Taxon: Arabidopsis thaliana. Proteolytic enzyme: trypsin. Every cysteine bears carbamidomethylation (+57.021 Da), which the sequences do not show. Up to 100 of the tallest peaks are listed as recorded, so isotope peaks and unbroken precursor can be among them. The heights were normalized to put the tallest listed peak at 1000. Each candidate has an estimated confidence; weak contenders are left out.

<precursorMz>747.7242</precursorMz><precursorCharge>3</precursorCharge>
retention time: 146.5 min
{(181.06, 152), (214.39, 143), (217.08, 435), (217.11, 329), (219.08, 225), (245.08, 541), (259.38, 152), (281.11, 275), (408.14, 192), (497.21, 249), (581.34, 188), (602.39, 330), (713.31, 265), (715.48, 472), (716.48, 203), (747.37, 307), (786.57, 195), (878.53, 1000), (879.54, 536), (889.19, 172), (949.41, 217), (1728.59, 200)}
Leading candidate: DEYDELALAETIYIITAAVK - very likely
Error: +2.0 ppm
Explained intensity: 58%
Stretches of unproven order: D1-E2, D4-L8, A9-I12, I15-K20
Peak annotations: 217.08 a2+, 245.08 b2+, 408.14 b3+, 602.39 y6+, 715.48 y7+, 716.48 y7+ M+1, 878.53 y8+, 879.54 y8+ M+1, 949.41 b8+